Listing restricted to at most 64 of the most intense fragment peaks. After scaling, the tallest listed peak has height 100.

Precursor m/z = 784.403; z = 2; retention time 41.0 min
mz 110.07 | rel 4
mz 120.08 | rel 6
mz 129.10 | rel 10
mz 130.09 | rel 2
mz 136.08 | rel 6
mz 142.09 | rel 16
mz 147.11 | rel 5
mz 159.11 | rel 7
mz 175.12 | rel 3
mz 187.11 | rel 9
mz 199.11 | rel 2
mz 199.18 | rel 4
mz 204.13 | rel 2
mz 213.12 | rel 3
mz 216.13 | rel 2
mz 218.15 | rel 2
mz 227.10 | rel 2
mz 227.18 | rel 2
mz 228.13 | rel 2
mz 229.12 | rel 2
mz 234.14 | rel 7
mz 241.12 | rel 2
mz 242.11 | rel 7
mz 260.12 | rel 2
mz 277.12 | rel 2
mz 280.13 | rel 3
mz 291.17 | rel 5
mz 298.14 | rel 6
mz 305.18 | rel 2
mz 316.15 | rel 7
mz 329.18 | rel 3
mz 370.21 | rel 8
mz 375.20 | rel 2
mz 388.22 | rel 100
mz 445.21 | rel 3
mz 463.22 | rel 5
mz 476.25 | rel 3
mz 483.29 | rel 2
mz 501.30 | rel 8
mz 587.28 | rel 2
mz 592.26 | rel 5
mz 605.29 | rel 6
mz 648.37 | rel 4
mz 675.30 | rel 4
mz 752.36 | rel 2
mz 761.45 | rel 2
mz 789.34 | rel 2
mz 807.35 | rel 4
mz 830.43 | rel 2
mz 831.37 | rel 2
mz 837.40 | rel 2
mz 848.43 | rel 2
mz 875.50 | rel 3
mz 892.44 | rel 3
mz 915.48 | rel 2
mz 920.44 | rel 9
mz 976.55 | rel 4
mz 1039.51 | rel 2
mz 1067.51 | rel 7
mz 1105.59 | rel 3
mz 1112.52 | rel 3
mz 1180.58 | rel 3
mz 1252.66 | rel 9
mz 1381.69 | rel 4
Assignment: K[+58.0055]EFETNLFIPGSK
Match confidence: 75%
Neutral mass: 1566.791 Da
Ion assignments: 388.22 = y4, 129.10 = y1-H2O, 1252.66 = y11, 920.44 = b7, 370.21 = y4-H2O, 501.30 = y5, 1067.51 = b8, 234.14 = y2, 242.11 = internal PGS, 159.11 = a1, 316.15 = b2, 120.08 = imm F, 298.14 = b2-H2O, 291.17 = y3, 463.22 = b3, 592.26 = b4, 147.11 = y1, 807.35 = b6, 976.55 = y9, 675.30 = b5-H2O, 1381.69 = y12, 648.37 = y6, 445.21 = b3-H2O, 476.25 = internal TNLF, 1180.58 = b9, 875.50 = y8, 892.44 = a7, 329.18 = internal TNL, 1105.59 = y10, 789.34 = b6-H2O, 277.12 = internal EF, 761.45 = y7, 375.20 = internal NLF, 130.09 = y1-NH3, 216.13 = y2-H2O, 228.13 = internal NL, 1039.51 = a8, 483.29 = y5-H2O

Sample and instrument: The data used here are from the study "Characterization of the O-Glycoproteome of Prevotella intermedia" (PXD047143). Sample from Prevotella intermedia ATCC 25611 = DSM 20706. Experimental condition: strain: ATCC 25611. Protease used: trypsin. MS instrument: Orbitrap Fusion Lumos.